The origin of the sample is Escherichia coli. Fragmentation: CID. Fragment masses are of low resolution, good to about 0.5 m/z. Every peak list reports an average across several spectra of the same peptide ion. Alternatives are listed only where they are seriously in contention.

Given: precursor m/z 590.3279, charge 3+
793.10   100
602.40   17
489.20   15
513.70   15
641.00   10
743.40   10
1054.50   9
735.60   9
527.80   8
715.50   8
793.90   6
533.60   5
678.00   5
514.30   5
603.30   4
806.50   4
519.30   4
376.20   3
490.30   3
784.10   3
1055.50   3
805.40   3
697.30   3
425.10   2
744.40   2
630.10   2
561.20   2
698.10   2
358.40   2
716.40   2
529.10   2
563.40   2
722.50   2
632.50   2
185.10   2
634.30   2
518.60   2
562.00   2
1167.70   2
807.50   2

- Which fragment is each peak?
  185.10: b(2), 358.40: y(7)++, 376.20: y(4), 489.20: y(5), 490.30: y(5) M+1, 513.70: y(10)++, 527.80: b(10)++, 602.40: y(6), 603.30: y(6) M+1, 634.30: y(12)++, 641.00: b(12)++, 678.00: y(13)++, 715.50: y(7), 716.40: y(7) M+1, 735.60: y(14)++, 743.40: b(7), 744.40: b(7) M+1, 793.10: y(15)++, 1054.50: b(10), 1055.50: b(10) M+1, 1167.70: b(11)

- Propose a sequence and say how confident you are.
  AIDDSKIPDVILIDGGK
Probability: 0.99

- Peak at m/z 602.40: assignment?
  m/z 602.40 is y(6): the last 6 residues (LIDGGK), charge 1+.

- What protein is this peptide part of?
  UvrABC system protein C (uvrC, P0A8G0), residues 453 to 469.

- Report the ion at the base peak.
  The ion y(15)++ accounts for m/z 793.10: the last 15 residues (DDSKIPDVILIDGGK), charge 2+.